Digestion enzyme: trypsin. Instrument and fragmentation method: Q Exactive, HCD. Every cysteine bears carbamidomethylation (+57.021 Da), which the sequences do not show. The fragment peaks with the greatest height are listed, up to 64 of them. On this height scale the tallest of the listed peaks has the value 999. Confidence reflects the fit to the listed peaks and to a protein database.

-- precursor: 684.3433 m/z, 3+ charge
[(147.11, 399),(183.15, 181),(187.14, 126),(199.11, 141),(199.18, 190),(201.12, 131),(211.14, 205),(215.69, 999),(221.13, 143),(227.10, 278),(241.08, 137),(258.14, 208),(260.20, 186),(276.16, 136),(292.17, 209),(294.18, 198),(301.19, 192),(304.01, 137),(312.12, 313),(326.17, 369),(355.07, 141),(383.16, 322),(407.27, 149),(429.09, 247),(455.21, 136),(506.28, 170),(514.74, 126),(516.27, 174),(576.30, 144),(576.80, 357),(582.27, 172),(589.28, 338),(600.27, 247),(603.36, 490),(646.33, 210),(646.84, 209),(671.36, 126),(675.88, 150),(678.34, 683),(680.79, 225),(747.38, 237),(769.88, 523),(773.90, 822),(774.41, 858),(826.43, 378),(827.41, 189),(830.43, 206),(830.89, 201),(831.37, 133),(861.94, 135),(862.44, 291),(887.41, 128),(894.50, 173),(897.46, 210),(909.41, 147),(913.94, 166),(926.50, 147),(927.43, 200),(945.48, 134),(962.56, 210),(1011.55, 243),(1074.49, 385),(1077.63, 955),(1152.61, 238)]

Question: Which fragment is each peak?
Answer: y1 = 147.11; y2 = 260.20; y3^2+ = 187.14; y10^2+ = 646.84; y12^2+ = 769.88; y13^2+ = 826.43; y14^2+ = 861.94; y15^2+ = 897.46; b2-NH3 = 241.08; b3-NH3 = 312.12; b4-NH3 = 383.16; b15-H2O^2+ = 887.41; precursor-H2O^3+ = 678.34

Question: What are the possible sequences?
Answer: QEAAIMDYNRDIEEILK (99%)

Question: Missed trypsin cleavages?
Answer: No cut occurred after R10, so the count is 1.